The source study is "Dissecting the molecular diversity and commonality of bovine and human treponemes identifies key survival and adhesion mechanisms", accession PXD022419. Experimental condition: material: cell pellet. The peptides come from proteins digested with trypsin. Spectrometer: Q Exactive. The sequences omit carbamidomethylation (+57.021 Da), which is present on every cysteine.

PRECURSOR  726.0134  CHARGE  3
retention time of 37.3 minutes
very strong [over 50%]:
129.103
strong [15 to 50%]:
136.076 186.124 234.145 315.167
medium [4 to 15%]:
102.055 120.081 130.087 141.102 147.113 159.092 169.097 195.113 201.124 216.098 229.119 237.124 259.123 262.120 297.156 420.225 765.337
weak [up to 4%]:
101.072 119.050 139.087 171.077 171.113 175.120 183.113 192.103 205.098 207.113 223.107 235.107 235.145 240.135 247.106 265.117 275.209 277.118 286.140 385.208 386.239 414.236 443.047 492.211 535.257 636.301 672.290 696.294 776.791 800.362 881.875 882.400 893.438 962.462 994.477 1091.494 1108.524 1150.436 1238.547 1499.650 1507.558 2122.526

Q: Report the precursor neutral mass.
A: Result 2175.018 Da; calc: (m/z − 1.00728) × 3.

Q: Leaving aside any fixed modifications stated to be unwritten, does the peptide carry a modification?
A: None.

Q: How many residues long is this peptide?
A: 18 residues in total.

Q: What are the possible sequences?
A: GKEVYTNFENTKETDWSK
Estimated confidence: near certain

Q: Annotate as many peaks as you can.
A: 102.055 -> imm. E, 120.081 -> imm. F, 129.103 -> y1-H2O+, 130.087 -> y1-NH3+, 136.076 -> imm. Y, 147.113 -> y1+, 159.092 -> imm. W, 169.097 -> b2-NH3+, 186.124 -> b2+, 201.124 -> EV-CO internal, 216.098 -> TN internal, 229.119 -> EV internal, 234.145 -> y2+, 237.124 -> YT-CO internal, 247.106 -> YT-H2O internal, 259.123 -> y4-H2O++, 262.120 -> NF internal, 265.117 -> YT internal, 277.118 -> FE internal, 297.156 -> b3-H2O+, 315.167 -> b3+, 386.239 -> a4+, 414.236 -> b4+, 420.225 -> y3+, 492.211 -> TNFE internal, 535.257 -> y4+, 636.301 -> y5+, 765.337 -> y6+, 800.362 -> y13++, 893.438 -> y7+, 994.477 -> y8+, 1091.494 -> y9-NH3+, 1108.524 -> y9+

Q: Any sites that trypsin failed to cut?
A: Missed cleavage count: 2; located after K2 and K12.